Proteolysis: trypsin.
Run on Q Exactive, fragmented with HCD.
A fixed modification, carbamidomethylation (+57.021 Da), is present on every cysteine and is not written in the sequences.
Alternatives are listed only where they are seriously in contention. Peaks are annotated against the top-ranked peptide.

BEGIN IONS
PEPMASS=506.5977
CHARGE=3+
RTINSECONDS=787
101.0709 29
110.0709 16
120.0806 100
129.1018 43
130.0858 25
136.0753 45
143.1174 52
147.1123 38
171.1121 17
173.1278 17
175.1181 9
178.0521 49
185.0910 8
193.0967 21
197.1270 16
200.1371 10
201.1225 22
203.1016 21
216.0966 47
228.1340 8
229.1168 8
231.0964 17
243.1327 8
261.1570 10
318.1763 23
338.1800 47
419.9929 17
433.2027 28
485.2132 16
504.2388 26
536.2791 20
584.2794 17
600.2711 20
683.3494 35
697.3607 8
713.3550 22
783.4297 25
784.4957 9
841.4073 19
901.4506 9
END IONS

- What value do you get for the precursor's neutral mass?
  Mass (neutral) 1516.771 Da, computed as (m/z − 1.00728) × 3.

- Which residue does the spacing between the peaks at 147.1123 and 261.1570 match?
  Difference 114.0447, in line with asparagine (N) (residue mass 114.0429).

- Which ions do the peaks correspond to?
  [(120.0806, "imm(F)"), (129.1018, "y1-H2O"), (147.1123, "y1"), (433.2027, "y4"), (504.2388, "y5"), (130.0858, "y1-NH3"), (318.1763, "y3"), (584.2794, "b5"), (110.0709, "imm(H)"), (485.2132, "b4"), (261.1570, "y2"), (901.4506, "b8"), (185.0910, "b2-CH4SO"), (697.3607, "b6")]

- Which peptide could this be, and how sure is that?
  1. TM[Oxidation]VHVLFGIAN[Deamidated]GNK (high)

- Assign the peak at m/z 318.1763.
  m/z 318.1763 is y3: the last 3 residues (GNK), charge 1+.

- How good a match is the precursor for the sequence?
  Theoretical m/z = 506.5975, thus error = +0.3 ppm.